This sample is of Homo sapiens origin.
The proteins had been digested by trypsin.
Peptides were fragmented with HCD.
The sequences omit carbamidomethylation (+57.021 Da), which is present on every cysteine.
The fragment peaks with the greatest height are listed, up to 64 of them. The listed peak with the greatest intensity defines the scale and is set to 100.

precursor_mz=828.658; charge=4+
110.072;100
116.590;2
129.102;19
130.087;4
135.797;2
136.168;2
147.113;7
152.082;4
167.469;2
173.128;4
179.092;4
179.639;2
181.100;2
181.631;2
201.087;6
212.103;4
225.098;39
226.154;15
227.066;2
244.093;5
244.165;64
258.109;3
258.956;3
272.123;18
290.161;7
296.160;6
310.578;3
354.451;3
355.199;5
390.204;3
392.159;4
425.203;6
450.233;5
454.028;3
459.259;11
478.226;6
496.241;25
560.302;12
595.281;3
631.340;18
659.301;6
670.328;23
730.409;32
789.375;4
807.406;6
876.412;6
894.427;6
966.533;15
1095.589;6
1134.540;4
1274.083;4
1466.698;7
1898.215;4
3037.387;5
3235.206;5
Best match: HSLQGFHSPNGGTVQGLQDQQEHVVATSQPK (confidence 90%)
Modified residues: none; Chemical formula: C141H219N45O48; Theoretical neutral mass: 3310.6079 Da; Explained intensity: 75%; Backbone bonds with an ion: 12 of 30
Explained peaks:
  147.113 y1+
  244.165 y2+
  459.259 y4+
  560.302 y5+
  631.340 y6+
  730.409 y7+
  966.533 y9+
  1095.589 y10+
  225.098 b2+
  670.328 b6+
  894.427 b8+
  496.241 b9++
  129.102 y1-H2O+
  130.087 y1-NH3+
  226.154 y2-H2O+
  355.199 y3-NH3+
  789.375 b7-H2O+
  876.412 b8-H2O+
  212.103 int PN
  244.093 int QD
  258.109 int QE
  110.072 immonium H